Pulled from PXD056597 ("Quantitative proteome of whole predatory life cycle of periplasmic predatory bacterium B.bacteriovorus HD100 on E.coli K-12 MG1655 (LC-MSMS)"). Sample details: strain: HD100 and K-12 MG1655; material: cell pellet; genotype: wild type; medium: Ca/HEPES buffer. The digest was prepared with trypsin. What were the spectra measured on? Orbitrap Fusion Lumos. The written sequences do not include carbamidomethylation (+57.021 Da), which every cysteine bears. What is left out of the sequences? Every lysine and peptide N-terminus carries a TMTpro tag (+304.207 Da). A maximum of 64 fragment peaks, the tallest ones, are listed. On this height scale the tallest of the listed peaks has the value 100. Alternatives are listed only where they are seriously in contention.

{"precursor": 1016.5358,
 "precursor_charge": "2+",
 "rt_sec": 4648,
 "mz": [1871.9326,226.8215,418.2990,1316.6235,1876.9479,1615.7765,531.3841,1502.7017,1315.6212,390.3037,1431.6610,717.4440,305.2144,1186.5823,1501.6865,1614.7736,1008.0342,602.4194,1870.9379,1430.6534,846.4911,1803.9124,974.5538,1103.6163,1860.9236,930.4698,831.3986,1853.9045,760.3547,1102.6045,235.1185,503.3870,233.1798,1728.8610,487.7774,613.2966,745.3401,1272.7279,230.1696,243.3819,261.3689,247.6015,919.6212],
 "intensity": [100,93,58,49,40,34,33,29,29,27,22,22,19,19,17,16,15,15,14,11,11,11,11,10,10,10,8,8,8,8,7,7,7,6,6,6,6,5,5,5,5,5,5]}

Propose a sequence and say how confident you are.
LLADEGAQVAFTYSSR (99%)

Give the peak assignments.
418.2990: b1
531.3841: b2
1502.7017: y14 isotope
1315.6212: y12
390.3037: a1
717.4440: b4
305.2144: tag ion
1186.5823: y11
1501.6865: y14
1614.7736: y15
1008.0342: parent-NH3++
602.4194: b3
1430.6534: y13
846.4911: b5
974.5538: b7
1103.6163: b8 isotope
930.4698: y8
831.3986: y7
760.3547: y6
1102.6045: b8
503.3870: a2
613.2966: y5
1272.7279: b10

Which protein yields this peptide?
3-oxoacyl-[acyl-carrier-protein] reductase (B9G79_09045, A0A1Z3N8A1), residues 27 to 42; it is shared, with other genes numbering 1.